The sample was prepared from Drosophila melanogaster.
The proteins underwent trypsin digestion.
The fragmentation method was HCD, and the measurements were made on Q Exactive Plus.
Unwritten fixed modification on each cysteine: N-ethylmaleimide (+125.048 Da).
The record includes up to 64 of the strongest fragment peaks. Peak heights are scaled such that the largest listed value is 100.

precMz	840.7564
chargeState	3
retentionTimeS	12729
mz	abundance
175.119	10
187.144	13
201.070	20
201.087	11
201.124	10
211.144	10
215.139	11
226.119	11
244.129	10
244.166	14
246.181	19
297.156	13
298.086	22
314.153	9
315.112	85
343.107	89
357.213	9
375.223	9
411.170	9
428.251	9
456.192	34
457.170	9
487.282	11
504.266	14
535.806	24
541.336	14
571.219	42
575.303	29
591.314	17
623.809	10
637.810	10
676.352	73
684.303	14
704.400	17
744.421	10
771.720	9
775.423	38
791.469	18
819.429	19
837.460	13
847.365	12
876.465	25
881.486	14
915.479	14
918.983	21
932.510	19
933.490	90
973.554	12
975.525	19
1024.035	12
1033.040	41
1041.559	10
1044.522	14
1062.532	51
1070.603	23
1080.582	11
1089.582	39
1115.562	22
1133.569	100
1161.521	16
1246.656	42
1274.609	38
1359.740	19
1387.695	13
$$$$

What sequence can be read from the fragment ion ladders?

The neutral mass is 2519.247 Da for the 3+ precursor at m/z 840.7564.

The y ladder begins at 19.018 (water plus a proton) and is read from the C-terminus:
y2 246.181: +227.163 = a gap (could be K + V, in either order)
y3 375.223: +129.042 = E
y4 504.266: +129.043 = E
y5 575.303: +71.037 = A
y6 676.352: +101.049 = T
y7 775.423: +99.071 = V
y8 876.465: +101.042 = T
y9 933.490: +57.025 = G
y10 1062.532: +129.042 = E
y11 1133.569: +71.037 = A
y12 1246.656: +113.087 = L/I
y13 1359.740: +113.084 = L/I
Delta mass, final y ion to intact peptide (MH+): 1160.51 = a gap (residues unknown)

b series (read from the N-terminus; start 1.007, a proton):
b2 343.107: +342.100 = a gap (could be C(+125.05) + N, in either order)
b3 456.192: +113.085 = L/I
b4 571.219: +115.027 = D
b5 684.303: +113.084 = L/I
b6 847.365: +163.062 = Y
b? 1161.521: +314.156 = a gap (could be K + W, or Q + W, in either order)
b? 1274.609: +113.088 = L/I
b? 1387.695: +113.086 = L/I

From these steps alone: <342.100>LDLY<314.156>LLAEGTVTAEE<227.163>. L stands for leucine or isoleucine, which have the same mass.

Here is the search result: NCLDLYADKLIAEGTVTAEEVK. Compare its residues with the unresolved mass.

NC[Nethylmaleimide] accounts for the 342.100 gap (calc. 342.100).
ADK accounts for the 314.156 gap (calc. 314.159).
VK accounts for the 227.163 gap (calc. 227.163).
Whole peptide: calculated 2519.247 Da, measured 2519.247.

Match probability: 99%
Fragment annotation: 201.087 = int AE, 201.124 = int TV, 244.129 = int DK, 246.181 = y(2)+, 315.112 = a(2)+, 343.107 = b(2)+, 357.213 = y(3)-H2O+, 375.223 = y(3)+, 428.251 = int ADKL, 456.192 = b(3)+, 504.266 = y(4)+, 571.219 = b(4)+, 575.303 = y(5)+, 637.810 = b(10)++, 676.352 = y(6)+, 684.303 = b(5)+, 744.421 = y(14)++, 775.423 = y(7)+, 837.460 = y(16)++, 847.365 = b(6)+, 876.465 = y(8)+, 915.479 = y(9)-H2O+, 918.983 = y(17)++, 933.490 = y(9)+, 975.525 = y(18)++, 1024.035 = y(19)-H2O++, 1033.040 = y(19)++, 1044.522 = y(10)-H2O+, 1062.532 = y(10)+, 1080.582 = y(20)-H2O++, 1089.582 = y(20)++, 1115.562 = y(11)-H2O+, 1133.569 = y(11)+, 1161.521 = b(9)+, 1246.656 = y(12)+, 1274.609 = b(10)+, 1359.740 = y(13)+, 1387.695 = b(11)+